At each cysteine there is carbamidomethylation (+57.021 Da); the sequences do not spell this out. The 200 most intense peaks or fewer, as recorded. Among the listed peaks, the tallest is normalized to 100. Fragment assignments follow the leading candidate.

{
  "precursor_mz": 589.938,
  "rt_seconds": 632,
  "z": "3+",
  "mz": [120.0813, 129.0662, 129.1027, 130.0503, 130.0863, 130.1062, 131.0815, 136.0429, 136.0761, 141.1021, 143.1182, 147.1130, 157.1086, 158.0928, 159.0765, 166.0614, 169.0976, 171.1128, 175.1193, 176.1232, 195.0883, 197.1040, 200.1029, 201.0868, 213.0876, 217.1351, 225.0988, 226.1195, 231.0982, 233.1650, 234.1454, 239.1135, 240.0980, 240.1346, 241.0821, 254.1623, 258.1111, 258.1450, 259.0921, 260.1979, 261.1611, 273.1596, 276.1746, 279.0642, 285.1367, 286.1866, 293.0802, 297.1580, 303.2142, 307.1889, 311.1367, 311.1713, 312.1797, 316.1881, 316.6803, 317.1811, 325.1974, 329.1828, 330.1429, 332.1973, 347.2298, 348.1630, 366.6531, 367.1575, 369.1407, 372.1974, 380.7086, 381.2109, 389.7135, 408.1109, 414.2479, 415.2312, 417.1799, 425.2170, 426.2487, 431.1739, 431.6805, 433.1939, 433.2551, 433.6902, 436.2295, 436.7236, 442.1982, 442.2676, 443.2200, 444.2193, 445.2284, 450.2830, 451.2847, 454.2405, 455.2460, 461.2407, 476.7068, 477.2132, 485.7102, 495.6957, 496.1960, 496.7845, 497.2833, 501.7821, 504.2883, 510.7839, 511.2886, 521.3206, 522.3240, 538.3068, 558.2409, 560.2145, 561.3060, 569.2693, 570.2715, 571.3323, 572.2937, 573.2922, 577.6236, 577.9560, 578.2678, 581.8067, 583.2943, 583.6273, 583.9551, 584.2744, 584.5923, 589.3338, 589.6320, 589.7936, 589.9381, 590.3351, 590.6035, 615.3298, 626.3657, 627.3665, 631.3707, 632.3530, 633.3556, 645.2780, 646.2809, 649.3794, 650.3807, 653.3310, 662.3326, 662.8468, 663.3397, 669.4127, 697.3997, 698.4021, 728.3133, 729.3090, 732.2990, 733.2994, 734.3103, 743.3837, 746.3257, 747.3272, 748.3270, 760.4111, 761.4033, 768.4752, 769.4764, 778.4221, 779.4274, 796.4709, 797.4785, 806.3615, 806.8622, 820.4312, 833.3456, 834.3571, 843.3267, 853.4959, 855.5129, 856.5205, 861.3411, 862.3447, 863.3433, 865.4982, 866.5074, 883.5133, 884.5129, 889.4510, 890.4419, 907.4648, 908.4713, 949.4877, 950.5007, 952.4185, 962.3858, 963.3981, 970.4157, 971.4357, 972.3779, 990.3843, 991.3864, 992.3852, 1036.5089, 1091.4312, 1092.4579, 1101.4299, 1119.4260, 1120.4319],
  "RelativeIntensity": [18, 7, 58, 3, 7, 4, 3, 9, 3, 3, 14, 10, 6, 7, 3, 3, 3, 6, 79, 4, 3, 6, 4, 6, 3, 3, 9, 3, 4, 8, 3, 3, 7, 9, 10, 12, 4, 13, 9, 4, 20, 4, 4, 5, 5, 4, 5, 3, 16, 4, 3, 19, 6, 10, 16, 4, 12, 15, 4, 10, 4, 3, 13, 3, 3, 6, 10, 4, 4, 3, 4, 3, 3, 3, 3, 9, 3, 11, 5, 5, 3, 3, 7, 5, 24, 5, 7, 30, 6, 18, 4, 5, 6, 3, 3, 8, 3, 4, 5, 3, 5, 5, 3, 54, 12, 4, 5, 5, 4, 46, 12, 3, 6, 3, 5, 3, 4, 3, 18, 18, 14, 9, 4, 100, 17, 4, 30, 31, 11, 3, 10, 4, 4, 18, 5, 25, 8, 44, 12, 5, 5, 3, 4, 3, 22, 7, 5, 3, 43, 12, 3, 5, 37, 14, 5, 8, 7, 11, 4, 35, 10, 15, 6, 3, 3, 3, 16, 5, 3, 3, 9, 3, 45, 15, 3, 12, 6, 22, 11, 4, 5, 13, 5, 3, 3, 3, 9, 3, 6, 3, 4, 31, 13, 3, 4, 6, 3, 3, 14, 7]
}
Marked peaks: 120.0813 [immonium F], 141.1021 [internal-PA-CO], 157.1086 [y(1)-H2O], 158.0928 [y(1)-NH3], 169.0976 [internal-PA], 175.1193 [y(1)], 176.1232 [y(1) isotope], 200.1029 [internal-QA], 201.0868 [internal-AE], 231.0982 [internal-EE-CO], 240.0980 [internal-EQ-H2O], 241.0821 [internal-EE-H2O], 254.1623 [b(2)], 258.1111 [internal-EQ], 259.0921 [internal-EE], 261.1611 [y(4)++], 279.0642 [internal-DM(+31.99)], 285.1367 [b(5)++], 286.1866 [y(2)-NH3], 293.0802 [internal-M(+31.99)E], 303.2142 [y(2)], 307.1889 [b(3)-H2O], 316.6803 [y(5)-NH3++], 317.1811 [y(5)-NH3++ isotope], 325.1974 [b(3)], 366.6531 [b(6)++], 367.1575 [b(6)++ isotope], 380.7086 [y(6)-H2O++], 381.2109 [y(6)-H2O++ isotope], 389.7135 [y(6)++], 408.1109 [internal-EDM(+31.99)], 426.2487 [a(4)], 431.1739 [b(7)++], 433.2551 [y(3)-NH3], 436.2295 [b(4)-H2O], 445.2284 [y(7)-H2O++], 450.2830 [y(3)], 451.2847 [y(3) isotope], 454.2405 [b(4)], 455.2460 [b(4) isotope], 495.6957 [b(8)++], 496.1960 [b(8)++ isotope], 504.2883 [y(4)-NH3], 521.3206 [y(4)], 522.3240 [y(4) isotope], 560.2145 [b(9)++], 569.2693 [b(5)], 570.2715 [b(5) isotope], 589.9381 [parent+++], 632.3530 [y(5)-NH3], 633.3556 [y(5)-NH3 isotope], 649.3794 [y(5)], 650.3807 [y(5) isotope], 732.2990 [b(6)], 733.2994 [b(6) isotope], 760.4111 [y(6)-H2O], 778.4221 [y(6)], 779.4274 [y(6) isotope], 833.3456 [a(7)], 843.3267 [b(7)-H2O], 861.3411 [b(7)], 862.3447 [b(7) isotope], 863.3433 [b(7) 2nd isotope], 889.4510 [y(7)-H2O], 890.4419 [y(7)-NH3], 907.4648 [y(7)], 908.4713 [y(7) isotope], 962.3858 [a(8)], 972.3779 [b(8)-H2O], 990.3843 [b(8)], 991.3864 [b(8) isotope], 992.3852 [b(8) 2nd isotope], 1036.5089 [y(8)], 1091.4312 [a(9)], 1119.4260 [b(9)], 1120.4319 [b(9) isotope]
Matches:
* RPAEDM(+31.99)EEEQAFKR 90%
Elemental formula: C72H114N22O28S; Theoretical neutral mass: 1766.7894 Da; Intensity explained: 49%; Backbone bonds with an ion: 12 of 13; Organism: Homo sapiens; Order not fixed by the main ion series: R1-P2

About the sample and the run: In terms of species, the sample is from Homo sapiens. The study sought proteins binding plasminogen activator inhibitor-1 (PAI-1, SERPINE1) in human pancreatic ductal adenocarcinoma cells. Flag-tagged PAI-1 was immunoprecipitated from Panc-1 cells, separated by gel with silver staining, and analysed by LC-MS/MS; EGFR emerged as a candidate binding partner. Peptides were generated by digestion with trypsin. The measurements used Q Exactive Plus as the mass spectrometer and HCD for fragmentation.